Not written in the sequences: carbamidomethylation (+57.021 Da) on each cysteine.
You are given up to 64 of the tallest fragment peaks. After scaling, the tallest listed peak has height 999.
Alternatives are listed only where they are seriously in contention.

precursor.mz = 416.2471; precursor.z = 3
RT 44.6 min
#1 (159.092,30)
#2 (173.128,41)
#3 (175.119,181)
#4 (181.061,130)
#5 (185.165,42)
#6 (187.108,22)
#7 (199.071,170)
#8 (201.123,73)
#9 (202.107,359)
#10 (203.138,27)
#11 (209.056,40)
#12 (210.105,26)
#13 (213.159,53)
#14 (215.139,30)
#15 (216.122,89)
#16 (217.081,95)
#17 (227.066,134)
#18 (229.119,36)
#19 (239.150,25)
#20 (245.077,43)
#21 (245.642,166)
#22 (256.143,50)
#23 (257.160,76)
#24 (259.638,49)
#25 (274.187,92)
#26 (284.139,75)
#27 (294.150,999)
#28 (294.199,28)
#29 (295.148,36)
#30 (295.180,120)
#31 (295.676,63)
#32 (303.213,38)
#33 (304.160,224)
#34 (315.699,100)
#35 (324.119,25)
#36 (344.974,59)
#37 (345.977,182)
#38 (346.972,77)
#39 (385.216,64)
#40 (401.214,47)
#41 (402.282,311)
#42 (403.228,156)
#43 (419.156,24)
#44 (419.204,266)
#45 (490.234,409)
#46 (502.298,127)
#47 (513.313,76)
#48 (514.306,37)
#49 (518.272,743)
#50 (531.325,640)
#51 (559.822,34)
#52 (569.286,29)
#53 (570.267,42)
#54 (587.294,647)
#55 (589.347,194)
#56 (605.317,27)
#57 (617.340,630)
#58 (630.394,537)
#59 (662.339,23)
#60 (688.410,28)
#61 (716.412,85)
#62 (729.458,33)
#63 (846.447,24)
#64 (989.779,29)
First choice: FRDVVVEVRK (0.99)
Elemental formula: C56H95N17O15 | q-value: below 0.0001 | Source protein: 2-oxoglutarate:ferredoxin oxidoreductase (aq_1166, O67228) | Neutral mass: 1245.719 Da
Assigned peaks:
y(2)	303.213
y(3)	402.282
y(4)	531.325
y(5)	630.394
y(5)(2+)	315.699
y(6)	729.458
b(3)	419.204
b(3)(2+)	210.105
b(4)	518.272
b(4)(2+)	259.638
b(5)	617.340
b(6)	716.412
y(4)-H2O	513.313
y(4)-H2O(2+)	257.160
a(5)	589.347
a(6)	688.410

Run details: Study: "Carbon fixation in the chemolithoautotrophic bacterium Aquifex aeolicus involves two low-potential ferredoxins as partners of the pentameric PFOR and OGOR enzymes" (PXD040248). Sampled organism(s): Aquifex aeolicus. Sample details: strain: VF5; material: cells; medium: SME mineral medium with H2/CO2 and thiosulfate; time: late exponential phase; extract: soluble fraction. Cleaved with trypsin. Note that the data were acquired on Q Exactive with HCD fragmentation.